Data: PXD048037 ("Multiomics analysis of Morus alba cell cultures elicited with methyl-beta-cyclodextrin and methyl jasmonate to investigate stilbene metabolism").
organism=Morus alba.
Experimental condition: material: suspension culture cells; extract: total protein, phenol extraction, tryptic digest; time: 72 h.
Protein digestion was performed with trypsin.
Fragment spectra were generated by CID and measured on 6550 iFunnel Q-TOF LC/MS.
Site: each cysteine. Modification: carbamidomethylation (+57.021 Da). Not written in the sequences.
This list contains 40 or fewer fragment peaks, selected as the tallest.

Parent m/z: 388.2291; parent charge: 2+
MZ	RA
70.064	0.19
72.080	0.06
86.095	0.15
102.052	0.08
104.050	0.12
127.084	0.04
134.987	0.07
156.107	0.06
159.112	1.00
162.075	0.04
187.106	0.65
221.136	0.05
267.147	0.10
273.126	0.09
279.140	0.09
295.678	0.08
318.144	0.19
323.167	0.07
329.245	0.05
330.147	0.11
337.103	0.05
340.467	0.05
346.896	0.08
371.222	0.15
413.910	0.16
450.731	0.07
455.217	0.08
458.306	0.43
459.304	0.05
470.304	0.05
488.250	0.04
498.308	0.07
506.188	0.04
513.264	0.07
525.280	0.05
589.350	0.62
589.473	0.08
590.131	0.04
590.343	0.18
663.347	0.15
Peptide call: SVMAVIR (fair)
Neutral mass: 774.444 Da
Fragment matches: 72.080: V immonium; 86.095: L/I immonium; 104.050: M immonium; 159.112: a2; 187.106: b2; 318.144: b3; 458.306: y4; 488.250: b5; 589.350: y5